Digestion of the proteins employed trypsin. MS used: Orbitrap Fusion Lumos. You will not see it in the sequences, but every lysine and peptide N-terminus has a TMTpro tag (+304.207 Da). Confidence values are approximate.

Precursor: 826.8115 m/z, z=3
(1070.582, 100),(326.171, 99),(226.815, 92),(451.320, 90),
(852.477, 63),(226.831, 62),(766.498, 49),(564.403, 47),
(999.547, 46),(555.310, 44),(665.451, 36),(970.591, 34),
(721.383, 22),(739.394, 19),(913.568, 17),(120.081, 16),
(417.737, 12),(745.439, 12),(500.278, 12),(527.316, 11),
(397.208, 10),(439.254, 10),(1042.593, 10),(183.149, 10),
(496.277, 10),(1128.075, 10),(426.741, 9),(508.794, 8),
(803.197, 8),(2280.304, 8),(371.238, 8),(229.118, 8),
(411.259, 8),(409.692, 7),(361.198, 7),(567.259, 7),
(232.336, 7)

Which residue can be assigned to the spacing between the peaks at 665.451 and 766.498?
Delta = 101.047; match: threonine (T) (residue mass 101.048).

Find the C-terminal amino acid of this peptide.
Lysine [K].

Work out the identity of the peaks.
F immonium = 120.081; int. LD = 229.118; int. PLD = 326.171; int. APLD = 397.208; int. PLDL = 439.254; y1 = 451.320; int. PLDLG = 496.277; a2 = 527.316; b2 = 555.310; y2 = 564.403; y3 = 665.451; b4-H2O = 721.383; b4 = 739.394; y4 = 766.498; b5 = 852.477; y5 = 913.568; y6 = 970.591; b6 = 999.547; a7 = 1042.593; b7 = 1070.582

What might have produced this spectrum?
SYPSLFAPLDLGFTTLK
Confidence: very strong, 99%

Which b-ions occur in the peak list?
b2, b4, b5, b6 and b7.

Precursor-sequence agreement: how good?
Calculated m/z: 826.8095; error: +2.4 ppm.

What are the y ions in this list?
y1, y2, y3, y4, y5 and y6.